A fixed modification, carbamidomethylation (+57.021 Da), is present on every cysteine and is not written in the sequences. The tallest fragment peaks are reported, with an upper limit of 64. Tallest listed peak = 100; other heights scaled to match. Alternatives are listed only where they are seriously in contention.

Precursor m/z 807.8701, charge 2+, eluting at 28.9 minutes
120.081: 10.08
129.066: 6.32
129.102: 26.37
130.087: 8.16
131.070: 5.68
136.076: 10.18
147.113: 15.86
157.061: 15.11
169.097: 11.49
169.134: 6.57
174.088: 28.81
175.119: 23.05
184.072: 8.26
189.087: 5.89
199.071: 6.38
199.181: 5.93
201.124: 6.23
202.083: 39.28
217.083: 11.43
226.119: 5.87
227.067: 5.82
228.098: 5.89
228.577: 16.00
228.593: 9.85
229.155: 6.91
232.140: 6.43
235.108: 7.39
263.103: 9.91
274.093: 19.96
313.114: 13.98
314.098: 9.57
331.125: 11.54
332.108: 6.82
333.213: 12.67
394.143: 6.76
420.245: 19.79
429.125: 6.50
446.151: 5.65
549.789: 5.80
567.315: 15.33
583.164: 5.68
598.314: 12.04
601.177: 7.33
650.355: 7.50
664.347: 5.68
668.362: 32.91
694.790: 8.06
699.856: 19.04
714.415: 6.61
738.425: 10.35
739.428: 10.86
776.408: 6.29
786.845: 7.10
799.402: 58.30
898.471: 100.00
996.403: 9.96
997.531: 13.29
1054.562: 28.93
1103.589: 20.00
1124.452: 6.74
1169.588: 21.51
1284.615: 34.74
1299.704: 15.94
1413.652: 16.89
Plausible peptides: {"NSEDDGVVMTFSSVK": "99%"}
Modifications: none; Chemical formula: C67H107N17O27S; Monoisotopic mass: 1613.7243 Da; Precursor error: +0.8 ppm; Backbone bonds with an ion: 12 of 14; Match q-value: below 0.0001; Protein match: Protein AATF (AATF, Q9NY61); Position in protein: 202-216; Residues whose order the peaks leave open: N1-S2, S13-V14
Explained peaks:
147.113,y1
333.213,y3
420.245,y4
567.315,y5
668.362,y6
799.402,y7
898.471,y8
997.531,y9
1054.562,y10
1169.588,y11
1284.615,y12
1413.652,y13
202.083,b2
331.125,b3
446.151,b4
129.102,y1-H2O
130.087,y1-NH3
229.155,y2-NH3
650.355,y6-H2O
184.072,b2-H2O
313.114,b3-H2O
314.098,b3-NH3
429.125,b4-NH3
601.177,b6-NH3
174.088,a2
189.087,int. SE-CO
199.071,int. SE-H2O
217.083,int. SE
235.108,int. FS
332.108,int. SED
120.081,immonium F

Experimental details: The biological material was derived from Homo sapiens. Sample conditions: material: stress granule immunoprecipitate; genotype: FUS wild type; treatment: anti-GFP pull-down (GFP-G3BP1); stress: sodium arsenite 0.5 mM. The digesting enzyme was trypsin. Note that the data were acquired on Orbitrap Exploris 480 with HCD fragmentation.